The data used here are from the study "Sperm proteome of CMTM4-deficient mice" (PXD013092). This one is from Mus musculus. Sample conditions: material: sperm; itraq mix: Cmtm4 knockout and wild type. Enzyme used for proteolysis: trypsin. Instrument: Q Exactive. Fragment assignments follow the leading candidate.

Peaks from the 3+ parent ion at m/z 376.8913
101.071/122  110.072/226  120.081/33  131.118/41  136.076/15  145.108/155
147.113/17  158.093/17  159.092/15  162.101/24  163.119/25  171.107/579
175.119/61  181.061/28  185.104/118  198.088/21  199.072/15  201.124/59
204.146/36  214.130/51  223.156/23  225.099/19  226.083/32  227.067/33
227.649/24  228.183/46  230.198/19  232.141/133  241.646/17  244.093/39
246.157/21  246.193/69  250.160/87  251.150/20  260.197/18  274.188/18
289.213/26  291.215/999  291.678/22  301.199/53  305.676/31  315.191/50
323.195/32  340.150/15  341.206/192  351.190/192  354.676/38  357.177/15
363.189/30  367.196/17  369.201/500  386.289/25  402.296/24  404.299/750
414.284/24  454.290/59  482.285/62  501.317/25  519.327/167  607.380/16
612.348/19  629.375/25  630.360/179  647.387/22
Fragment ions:
ion	m/z
y1 +K(+144.10)	291.215
y2 +L	404.299
y3 +D	519.327
y4 +Q	647.387
b1 +(+144.10)-S	232.141
b2 +H	369.201
b2^2	185.104
b3 +L	482.285
b3^2	241.646
b4^2 +Q	305.676
b5^2 +D	363.189
y1-NH3	274.188
y2-H2O	386.289
y3-H2O	501.317
y4-H2O	629.375
y4-NH3	630.360
y4-H2O^2	315.191
b2-H2O	351.190
b5-NH3^2	354.676
a1	204.146
a2	341.206
a3	454.290
int HL-CO	223.156
int QD	244.093
int HL	251.150
int LQD	357.177
immonium Q	101.071
immonium H	110.072
tag ion	145.108
First choice: (+144.10)-SHLQDLK(+144.10) (firm)
Mods: an iTRAQ 4-plex tag on the N-terminus and an iTRAQ 4-plex tag on K7; Monoisotopic mass: 1127.6542 Da; Mass error: -1.9 ppm; Bond coverage: 6 of 6; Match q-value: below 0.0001; Species: Mus musculus; Measured neutral mass: 1127.652 Da